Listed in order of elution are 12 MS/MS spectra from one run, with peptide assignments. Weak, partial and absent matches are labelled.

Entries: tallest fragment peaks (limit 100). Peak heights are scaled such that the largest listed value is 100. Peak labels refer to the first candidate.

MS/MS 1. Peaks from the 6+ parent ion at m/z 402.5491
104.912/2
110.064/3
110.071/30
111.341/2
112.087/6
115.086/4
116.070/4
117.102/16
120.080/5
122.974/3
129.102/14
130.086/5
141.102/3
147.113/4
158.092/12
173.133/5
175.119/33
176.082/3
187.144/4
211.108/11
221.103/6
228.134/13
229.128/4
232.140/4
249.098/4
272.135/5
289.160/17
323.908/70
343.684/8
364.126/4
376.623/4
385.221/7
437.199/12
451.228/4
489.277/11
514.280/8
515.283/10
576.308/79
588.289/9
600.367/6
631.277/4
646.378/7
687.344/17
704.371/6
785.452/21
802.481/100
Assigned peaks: none made
Proposed peptides: unidentified

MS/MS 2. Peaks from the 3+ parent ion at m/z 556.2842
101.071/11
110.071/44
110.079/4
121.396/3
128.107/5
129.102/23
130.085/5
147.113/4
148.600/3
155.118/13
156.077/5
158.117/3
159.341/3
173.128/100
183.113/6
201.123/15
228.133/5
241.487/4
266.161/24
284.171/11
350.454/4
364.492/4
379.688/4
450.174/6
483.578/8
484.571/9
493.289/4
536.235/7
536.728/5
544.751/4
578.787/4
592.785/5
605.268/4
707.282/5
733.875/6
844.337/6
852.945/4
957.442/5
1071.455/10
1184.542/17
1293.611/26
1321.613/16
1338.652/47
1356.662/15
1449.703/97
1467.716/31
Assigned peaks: none made
Proposed peptides: not identified

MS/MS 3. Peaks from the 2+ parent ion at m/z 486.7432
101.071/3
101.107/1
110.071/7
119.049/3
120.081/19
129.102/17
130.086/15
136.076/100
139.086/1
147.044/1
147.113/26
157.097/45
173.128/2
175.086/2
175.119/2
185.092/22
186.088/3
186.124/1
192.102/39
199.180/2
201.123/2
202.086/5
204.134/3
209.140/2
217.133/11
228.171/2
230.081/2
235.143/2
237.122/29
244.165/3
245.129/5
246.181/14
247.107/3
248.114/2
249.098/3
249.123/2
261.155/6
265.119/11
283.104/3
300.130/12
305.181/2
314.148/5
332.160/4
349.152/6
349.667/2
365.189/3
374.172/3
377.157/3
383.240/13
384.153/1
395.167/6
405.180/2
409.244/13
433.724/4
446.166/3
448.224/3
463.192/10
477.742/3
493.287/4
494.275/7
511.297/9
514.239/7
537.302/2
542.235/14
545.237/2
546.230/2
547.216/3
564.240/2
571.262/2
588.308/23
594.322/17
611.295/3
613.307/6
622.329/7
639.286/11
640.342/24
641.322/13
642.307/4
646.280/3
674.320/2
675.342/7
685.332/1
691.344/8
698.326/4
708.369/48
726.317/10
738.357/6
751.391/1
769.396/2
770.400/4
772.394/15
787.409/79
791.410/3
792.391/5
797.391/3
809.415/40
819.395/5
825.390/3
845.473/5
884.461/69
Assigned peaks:
- 101.07: Imm-Q
- 101.11: Imm-K
- 129.10: y1-H2O
- 130.09: y1-NH3
- 136.08: Imm-Y
- 147.11: y1
- 228.17: y2-H2O
- 237.12: a2
- 246.18: y2
- 247.11: b2-H2O
- 265.12: b2
- 300.13: int(NGQ)
- 349.15: int(GQY)
- 409.24: y3
- 463.19: int(NGQY)
- 477.74: parent-H2O²⁺
- 537.30: y4
- 546.23: b5-H2O
- 547.22: b5-NH3
- 564.24: b5
- 594.32: y5
- 691.34: y6-NH3
- 708.37: y6
- 791.41: y7-H2O
- 792.39: y7-NH3
- 809.42: y7
Proposed peptides:
1. YTNGQYVK | 99%
PTMs: none
Calculated monoisotopic mass: 971.4712 Da
Mass error: +0.6 ppm
Bond coverage: 7 of 7

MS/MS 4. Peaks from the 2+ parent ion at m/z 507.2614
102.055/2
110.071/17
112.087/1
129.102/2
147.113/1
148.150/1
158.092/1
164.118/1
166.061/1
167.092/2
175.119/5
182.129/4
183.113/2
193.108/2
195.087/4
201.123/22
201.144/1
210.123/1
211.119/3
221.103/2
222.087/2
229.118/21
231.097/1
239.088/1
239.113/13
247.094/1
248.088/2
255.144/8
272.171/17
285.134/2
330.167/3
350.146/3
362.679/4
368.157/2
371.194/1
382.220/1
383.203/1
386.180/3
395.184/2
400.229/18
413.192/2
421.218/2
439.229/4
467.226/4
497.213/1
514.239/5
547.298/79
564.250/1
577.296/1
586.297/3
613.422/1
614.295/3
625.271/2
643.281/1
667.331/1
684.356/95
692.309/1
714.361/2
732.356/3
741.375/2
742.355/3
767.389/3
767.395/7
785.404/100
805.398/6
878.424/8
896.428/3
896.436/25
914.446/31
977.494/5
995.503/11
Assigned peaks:
- 102.06: Imm-E
- 110.07: Imm-H
- 112.09: Imm-R-NH3
- 158.09: y1-NH3
- 175.12: y1
- 201.12: a2
- 211.12: int(TH-CO)
- 221.10: int(TH-H2O)
- 229.12: b2
- 231.10: int(ET)
- 239.11: int(TH)
- 255.14: y2-NH3
- 272.17: y2
- 285.13: int(HF)
- 330.17: b3
- 350.15: int(ETH-H2O)
- 368.16: int(ETH)
- 382.22: y3-H2O
- 383.20: y3-NH3
- 386.18: int(THF)
- 400.23: y3
- 413.19: int(HFQ)
- 439.23: a4
- 467.23: b4
- 514.24: int(THFQ)
- 547.30: y4
- 586.30: a5
- 614.30: b5
- 667.33: y5-NH3
- 684.36: y5
- 742.36: b6
- 767.40: y6-H2O
- 785.40: y6
- 896.44: y7-H2O
- 914.45: y7
Proposed peptides:
1. VETHFQPR | 99%
PTMs: none
Calculated monoisotopic mass: 1012.5090 Da
Mass error: -0.8 ppm
Bond coverage: 7 of 7

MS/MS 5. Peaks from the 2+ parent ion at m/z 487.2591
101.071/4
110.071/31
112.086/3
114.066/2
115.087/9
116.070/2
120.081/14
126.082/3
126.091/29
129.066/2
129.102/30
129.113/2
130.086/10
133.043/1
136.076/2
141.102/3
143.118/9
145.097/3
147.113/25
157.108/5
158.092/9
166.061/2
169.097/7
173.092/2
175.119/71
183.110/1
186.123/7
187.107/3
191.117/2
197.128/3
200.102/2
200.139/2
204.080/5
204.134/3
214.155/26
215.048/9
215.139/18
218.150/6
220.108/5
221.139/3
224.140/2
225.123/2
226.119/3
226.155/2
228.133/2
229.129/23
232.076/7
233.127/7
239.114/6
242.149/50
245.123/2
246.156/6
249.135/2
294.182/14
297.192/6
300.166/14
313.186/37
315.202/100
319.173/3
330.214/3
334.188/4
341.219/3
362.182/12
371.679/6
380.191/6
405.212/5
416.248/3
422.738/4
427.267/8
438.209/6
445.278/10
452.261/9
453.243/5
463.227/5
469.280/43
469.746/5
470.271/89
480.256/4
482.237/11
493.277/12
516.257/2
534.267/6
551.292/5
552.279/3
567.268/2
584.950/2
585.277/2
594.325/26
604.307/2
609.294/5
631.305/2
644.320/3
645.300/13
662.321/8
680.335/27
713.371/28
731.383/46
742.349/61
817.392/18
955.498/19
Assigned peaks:
- 101.07: Imm-Q
- 110.07: Imm-H
- 120.08: Imm-F
- 129.10: y1-H2O
- 130.09: y1-NH3
- 147.11: y1
- 215.14: a2
- 225.12: b2-H2O
- 294.18: y2
- 362.18: b3-H2O
- 380.19: b3
- 405.21: y3-NH3
- 422.74: y7²⁺
- 438.21: int(HTAQ)
- 463.23: b4-H2O
- 493.28: y4
- 534.27: b5-H2O
- 552.28: b5
- 594.33: y5
- 662.32: b6-H2O
- 680.34: b6
- 713.37: y6-H2O
- 731.38: y6
Proposed peptides:
1. ELHTAQFK | 99%
PTMs: none
Calculated monoisotopic mass: 972.5029 Da
Mass error: +0.8 ppm
Bond coverage: 7 of 7
Probable co-eluting peptide: AC[+57.0215]PYYGSR [z=2] - y1 175.12, b2 232.08, y3 319.17, y4 482.24, y5 645.30, y6 742.35

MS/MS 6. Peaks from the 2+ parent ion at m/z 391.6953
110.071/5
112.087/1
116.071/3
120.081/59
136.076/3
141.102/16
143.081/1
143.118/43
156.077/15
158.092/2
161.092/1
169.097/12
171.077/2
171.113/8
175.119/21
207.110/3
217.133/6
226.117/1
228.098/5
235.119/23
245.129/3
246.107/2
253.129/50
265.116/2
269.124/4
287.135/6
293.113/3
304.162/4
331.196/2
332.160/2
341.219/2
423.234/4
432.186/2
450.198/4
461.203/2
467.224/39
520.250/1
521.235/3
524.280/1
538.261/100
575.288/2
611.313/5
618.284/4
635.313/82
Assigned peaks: none made
Proposed peptides: not identified

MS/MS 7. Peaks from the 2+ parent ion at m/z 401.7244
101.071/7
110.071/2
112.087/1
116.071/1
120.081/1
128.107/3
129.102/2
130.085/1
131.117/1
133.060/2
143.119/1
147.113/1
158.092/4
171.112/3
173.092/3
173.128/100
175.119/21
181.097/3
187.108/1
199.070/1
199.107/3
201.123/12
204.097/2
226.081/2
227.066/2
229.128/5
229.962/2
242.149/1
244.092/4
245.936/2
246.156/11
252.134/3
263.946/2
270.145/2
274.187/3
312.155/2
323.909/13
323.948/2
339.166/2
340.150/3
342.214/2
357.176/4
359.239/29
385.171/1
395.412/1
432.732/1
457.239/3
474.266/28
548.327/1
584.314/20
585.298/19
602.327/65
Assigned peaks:
- 101.07: Imm-Q
- 112.09: Imm-R-NH3
- 158.09: y1-NH3
- 173.13: a2
- 175.12: y1
- 201.12: b2
- 229.13: y2-NH3
- 242.15: int(LQ)
- 244.09: int(QD)
- 246.16: y2
- 312.16: b3-NH3
- 342.21: y3-NH3
- 357.18: int(LQD)
- 359.24: y3
- 457.24: y4-NH3
- 474.27: y4
- 584.31: y5-H2O
- 585.30: y5-NH3
- 602.33: y5
Proposed peptides:
1. SLQDLAR | 85%
PTMs: none
Calculated monoisotopic mass: 801.4345 Da
Mass error: -0.3 ppm
Bond coverage: 5 of 6

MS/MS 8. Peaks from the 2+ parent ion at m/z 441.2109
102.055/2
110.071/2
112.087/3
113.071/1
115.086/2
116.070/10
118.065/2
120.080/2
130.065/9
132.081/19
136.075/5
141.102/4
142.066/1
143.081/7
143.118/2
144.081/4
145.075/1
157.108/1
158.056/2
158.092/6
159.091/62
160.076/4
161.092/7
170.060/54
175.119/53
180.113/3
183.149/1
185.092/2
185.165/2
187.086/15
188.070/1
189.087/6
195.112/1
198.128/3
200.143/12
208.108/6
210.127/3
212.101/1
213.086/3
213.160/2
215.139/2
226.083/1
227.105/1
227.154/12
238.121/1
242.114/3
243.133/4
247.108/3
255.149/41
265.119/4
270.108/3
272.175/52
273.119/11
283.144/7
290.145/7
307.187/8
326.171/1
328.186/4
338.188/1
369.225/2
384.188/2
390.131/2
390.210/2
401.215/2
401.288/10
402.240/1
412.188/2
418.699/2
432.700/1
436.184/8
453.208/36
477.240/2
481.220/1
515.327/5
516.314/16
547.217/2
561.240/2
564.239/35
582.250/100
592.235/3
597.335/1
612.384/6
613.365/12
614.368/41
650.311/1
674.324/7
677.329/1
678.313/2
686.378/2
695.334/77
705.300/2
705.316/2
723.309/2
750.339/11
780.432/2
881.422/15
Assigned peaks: none made
Proposed peptides: none found

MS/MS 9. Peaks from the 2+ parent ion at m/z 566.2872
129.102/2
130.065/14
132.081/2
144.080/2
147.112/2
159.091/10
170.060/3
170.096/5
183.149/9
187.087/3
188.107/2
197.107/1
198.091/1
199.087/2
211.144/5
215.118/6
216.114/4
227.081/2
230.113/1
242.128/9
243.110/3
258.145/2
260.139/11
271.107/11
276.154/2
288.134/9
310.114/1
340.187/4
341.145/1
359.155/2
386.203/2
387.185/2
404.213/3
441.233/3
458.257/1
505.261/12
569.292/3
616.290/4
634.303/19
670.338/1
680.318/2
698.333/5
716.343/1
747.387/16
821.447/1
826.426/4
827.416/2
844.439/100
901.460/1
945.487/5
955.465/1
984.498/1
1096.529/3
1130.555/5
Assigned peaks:
- 129.10: y1-H2O
- 147.11: y1
- 159.09: Imm-W
- 183.15: int(PL-CO)
- 211.14: int(PL)
- 230.11: int(TQ)
- 258.15: y2-H2O
- 260.14: a2
- 276.15: y2
- 288.13: b2
- 340.19: int(PLE)
- 341.15: int(ETQ-H2O)
- 359.16: int(ETQ)
- 386.20: y3-H2O
- 387.19: y3-NH3
- 404.21: y3
- 441.23: int(TPLE)
- 505.26: y4
- 569.29: int(PLETQ)
- 616.29: y5-H2O
- 634.30: y5
- 698.33: int(PLETQE)
- 747.39: y6
- 826.43: y7-H2O
- 827.42: y7-NH3
- 844.44: y7
- 945.49: y8
Proposed peptides:
1. WTPLETQEK | 99%
PTMs: none
Calculated monoisotopic mass: 1130.5608 Da
Mass error: -0.8 ppm
Bond coverage: 8 of 8

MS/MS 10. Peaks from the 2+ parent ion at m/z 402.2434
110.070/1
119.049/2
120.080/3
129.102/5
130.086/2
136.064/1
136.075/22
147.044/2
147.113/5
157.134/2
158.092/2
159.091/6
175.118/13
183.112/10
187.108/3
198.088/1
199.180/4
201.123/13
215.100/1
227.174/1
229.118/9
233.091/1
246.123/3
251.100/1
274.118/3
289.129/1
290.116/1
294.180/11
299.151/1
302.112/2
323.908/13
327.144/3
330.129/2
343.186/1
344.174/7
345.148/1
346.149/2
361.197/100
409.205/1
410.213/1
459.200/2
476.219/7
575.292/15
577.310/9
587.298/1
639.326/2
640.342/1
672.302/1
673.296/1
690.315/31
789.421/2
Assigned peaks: none made
Proposed peptides: unidentified

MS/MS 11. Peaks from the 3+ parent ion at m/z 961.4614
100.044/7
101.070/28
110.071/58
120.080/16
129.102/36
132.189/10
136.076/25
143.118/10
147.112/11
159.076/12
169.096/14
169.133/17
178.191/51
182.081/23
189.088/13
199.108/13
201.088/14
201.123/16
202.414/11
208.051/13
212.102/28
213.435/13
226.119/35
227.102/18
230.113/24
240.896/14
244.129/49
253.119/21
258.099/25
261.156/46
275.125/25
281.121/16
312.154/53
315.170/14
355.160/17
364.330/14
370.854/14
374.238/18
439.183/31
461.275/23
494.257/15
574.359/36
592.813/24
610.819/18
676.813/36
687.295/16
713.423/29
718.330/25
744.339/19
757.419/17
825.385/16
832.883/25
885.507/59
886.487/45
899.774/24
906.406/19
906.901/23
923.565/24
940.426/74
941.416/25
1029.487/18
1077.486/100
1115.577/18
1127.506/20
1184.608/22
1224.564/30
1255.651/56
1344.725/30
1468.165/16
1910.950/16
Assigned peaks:
- 101.07: Imm-Q
- 110.07: Imm-H
- 120.08: Imm-F
- 129.10: y1-H2O
- 147.11: y1
- 159.08: a2
- 244.13: y2-NH3
- 261.16: y2
- 312.15: int(PVD)
- 374.24: y3
- 439.18: int(PPED)
- 461.28: y4
- 574.36: y5
- 885.51: y8
- 1115.58: y10
- 1344.73: y12
Proposed peptides:
1. GEPPEDSLSVDHFQTQTEPVDLSINK | 90%
PTMs: none
Calculated monoisotopic mass: 2881.3618 Da
Mass error: +0.2 ppm
Bond coverage: 8 of 25

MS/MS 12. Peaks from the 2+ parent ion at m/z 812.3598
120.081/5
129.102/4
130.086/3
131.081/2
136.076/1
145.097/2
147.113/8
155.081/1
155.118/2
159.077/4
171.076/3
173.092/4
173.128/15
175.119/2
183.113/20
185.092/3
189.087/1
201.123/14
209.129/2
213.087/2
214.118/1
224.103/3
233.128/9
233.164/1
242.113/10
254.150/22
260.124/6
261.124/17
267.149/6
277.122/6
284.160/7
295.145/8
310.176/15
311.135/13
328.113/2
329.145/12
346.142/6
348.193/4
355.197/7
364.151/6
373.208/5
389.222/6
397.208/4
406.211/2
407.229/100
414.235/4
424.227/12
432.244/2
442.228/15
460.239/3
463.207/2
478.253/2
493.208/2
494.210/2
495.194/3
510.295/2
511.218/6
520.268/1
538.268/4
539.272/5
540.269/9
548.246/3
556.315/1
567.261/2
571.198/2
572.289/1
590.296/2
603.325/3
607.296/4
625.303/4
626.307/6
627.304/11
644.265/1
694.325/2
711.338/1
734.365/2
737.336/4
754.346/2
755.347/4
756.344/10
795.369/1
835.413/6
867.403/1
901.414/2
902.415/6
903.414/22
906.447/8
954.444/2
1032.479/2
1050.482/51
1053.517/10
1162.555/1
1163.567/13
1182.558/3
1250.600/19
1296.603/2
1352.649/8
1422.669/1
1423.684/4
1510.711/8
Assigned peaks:
- 120.08: Imm-F
- 175.12: y1
- 185.09: a2
- 213.09: b2
- 328.11: b3
- 571.20: b5
- 603.33: y4
- 734.37: y5
- 835.41: y6
- 906.45: y7
- 1053.52: y8
- 1182.56: y9
- 1296.60: y10
Proposed peptides:
1. DPDNEFATMWIER | 90%
PTMs: none
Calculated monoisotopic mass: 1622.7035 Da
Mass error: +0.9 ppm
Bond coverage: 9 of 12

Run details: The peptides come from proteins digested with trypsin. The peptides were measured on Orbitrap Fusion Lumos.